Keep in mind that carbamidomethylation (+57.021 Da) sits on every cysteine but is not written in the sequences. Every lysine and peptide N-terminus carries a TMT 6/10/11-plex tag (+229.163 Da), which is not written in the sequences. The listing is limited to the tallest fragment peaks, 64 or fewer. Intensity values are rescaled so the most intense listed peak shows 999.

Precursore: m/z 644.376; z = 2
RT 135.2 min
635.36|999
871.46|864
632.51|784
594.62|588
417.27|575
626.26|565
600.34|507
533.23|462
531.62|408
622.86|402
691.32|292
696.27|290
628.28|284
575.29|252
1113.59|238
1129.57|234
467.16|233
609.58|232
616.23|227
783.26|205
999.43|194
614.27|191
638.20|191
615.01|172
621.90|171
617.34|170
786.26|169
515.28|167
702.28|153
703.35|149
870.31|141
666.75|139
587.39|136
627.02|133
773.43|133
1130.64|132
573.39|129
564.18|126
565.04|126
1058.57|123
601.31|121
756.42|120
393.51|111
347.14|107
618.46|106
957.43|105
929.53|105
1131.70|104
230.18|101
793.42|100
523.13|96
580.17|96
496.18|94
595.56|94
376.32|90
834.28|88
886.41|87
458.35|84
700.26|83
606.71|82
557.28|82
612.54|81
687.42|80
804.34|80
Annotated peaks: y3 +IER at 417.27; y6 +IQD at 773.43; y7 +L at 886.41; y8 +A at 957.43; b3 +TAL at 515.28; b4 +I at 628.28; b5 +Q at 756.42; b6 +D at 871.46; b8 +IE at 1113.59; prec-H2O++ at 635.36
Plausible peptides:
#1 TALIQDIER (firm)
Modified residues: only the fixed ones
Monoisotopic mass: 1286.7397 Da
Matched intensity: 26%
From protein: Semaphorin-4G (Sema4g, A6JHH1)

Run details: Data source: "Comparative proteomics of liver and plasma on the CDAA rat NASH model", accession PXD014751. The sample was prepared from Rattus norvegicus. Sample conditions: strain: Han Wistar (RjHan:WI); time: 12 weeks on diet; diet: CDAA and CSAA animals mixed in one TMT plex. Digested with trypsin. Spectra from Orbitrap Fusion Lumos, fragmentation method CID. Fragment m/z values are accurate only to about 0.5.